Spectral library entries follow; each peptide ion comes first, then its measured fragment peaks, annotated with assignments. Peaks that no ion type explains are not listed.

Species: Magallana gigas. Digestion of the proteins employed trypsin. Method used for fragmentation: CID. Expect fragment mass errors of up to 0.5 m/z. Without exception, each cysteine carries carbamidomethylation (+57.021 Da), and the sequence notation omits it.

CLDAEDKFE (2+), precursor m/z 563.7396
246.15 Th, 272 = a2 | 274.17 Th, 152 = b2 | 295.24 Th, 88 = y2 | 389.25 Th, 213 = b3 | 460.30 Th, 105 = b4 |
538.22 Th, 289 = y4 | 554.91 Th, 999 = p-H2O^2+ | 589.27 Th, 94 = b5 | 667.26 Th, 223 = y5 | 668.33 Th, 84 = y5 M+1 |
704.22 Th, 114 = b6 | 738.33 Th, 258 = y6 | 739.38 Th, 99 = y6 M+1 | 832.34 Th, 147 = b7 | 853.37 Th, 715 = y7 |
854.35 Th, 264 = y7 M+1 | 979.38 Th, 243 = b8 | 980.41 Th, 145 = b8 M+1
Match probability: 99%

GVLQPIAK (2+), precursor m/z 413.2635
129.16 Th, 115 = a2 or y1-H2O | 147.13 Th, 44 = y1 | 157.20 Th, 136 = b2 | 242.29 Th, 74 = a3 | 270.24 Th, 150 = b3 |
335.34 Th, 991 = y6^2+ | 385.12 Th, 90 = y7^2+ | 398.23 Th, 247 = b4 | 399.14 Th, 37 = b4 M+1 | 404.06 Th, 611 = p-H2O^2+ |
428.33 Th, 337 = y4 | 556.37 Th, 390 = y5 | 590.40 Th, 56 = b6-H2O | 608.37 Th, 50 = b6 | 669.49 Th, 999 = y6 |
679.41 Th, 97 = b7
Match probability: 99%

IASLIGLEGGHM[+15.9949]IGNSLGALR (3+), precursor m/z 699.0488
385.34 Th, 109 = b4 | 416.33 Th, 203 = y4 | 498.29 Th, 129 = b5 | 668.45 Th, 100 = b7 | 683.60 Th, 207 = b14^2+ |
714.53 Th, 131 = y14^2+ | 771.12 Th, 186 = y15^2+ | 787.51 Th, 114 = y8 | 799.65 Th, 999 = y16^2+ | 856.11 Th, 509 = y17^2+ |
904.70 Th, 167 = b19^2+ | 956.28 Th, 595 = y19^2+ | 991.68 Th, 119 = y20^2+
Match probability: 99%

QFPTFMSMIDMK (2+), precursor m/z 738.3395
276.20 Th, 28 = b2 | 278.24 Th, 36 = y2 | 393.34 Th, 20 = y3 | 506.31 Th, 26 = y4 | 600.76 Th, 140 = y10^2+ |
604.28 Th, 54 = b5-NH3 | 724.39 Th, 117 = y6 | 729.42 Th, 999 = p-H2O^2+ | 855.42 Th, 112 = y7 | 856.42 Th, 27 = y7 M+1 |
1002.45 Th, 41 = y8 | 1066.44 Th, 19 = b9-NH3 | 1180.48 Th, 34 = b10-H2O | 1200.55 Th, 183 = y10 | 1201.55 Th, 65 = y10 M+1
Match probability: 99%